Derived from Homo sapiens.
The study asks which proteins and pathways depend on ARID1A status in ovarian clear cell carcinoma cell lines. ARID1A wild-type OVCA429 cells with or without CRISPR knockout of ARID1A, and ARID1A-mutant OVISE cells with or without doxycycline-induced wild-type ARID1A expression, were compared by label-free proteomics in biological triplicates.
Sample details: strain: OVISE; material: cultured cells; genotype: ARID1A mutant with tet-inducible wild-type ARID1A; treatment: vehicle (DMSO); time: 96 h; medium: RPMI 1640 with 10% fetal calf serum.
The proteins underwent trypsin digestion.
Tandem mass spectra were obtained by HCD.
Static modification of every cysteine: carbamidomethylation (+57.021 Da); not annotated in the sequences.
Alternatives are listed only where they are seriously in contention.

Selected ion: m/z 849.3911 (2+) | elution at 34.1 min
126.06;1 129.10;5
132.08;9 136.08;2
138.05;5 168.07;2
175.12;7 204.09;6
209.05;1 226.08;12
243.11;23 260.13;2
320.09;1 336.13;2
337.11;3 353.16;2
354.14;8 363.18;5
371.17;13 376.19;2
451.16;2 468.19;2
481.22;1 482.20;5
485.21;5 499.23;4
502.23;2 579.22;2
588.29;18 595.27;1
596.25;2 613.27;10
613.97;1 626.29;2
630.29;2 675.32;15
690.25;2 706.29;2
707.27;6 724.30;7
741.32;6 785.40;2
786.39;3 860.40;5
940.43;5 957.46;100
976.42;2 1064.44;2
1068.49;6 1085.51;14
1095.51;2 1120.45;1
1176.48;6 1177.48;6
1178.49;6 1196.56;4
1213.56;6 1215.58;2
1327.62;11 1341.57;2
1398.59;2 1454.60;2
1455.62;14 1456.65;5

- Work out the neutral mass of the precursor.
  1696.768 Da; that is (m/z − 1.00728) times 2.

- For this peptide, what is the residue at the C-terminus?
  R (arginine).

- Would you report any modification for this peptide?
  No reportable modification.

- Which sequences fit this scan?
  NQQNQQPGQSPQGMR, secure

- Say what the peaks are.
  y(1) = 175.12 | y(3) = 363.18 | y(5) = 588.29 | y(6) = 675.32 | y(8) = 860.40 | y(9) = 957.46 | y(10) = 1085.51 | y(11) = 1213.56 | y(12) = 1327.62 | b(2) = 243.11 | b(3) = 371.17 | b(4) = 485.21 | b(5) = 613.27 | b(6) = 741.32 | y(9)-NH3 = 940.43 | y(10)-NH3 = 1068.49 | b(2)-NH3 = 226.08 | b(3)-H2O = 353.16 | b(3)-NH3 = 354.14 | b(4)-NH3 = 468.19 | b(5)-NH3 = 596.25 | b(6)-NH3 = 724.30 | int(QQNQ) = 499.23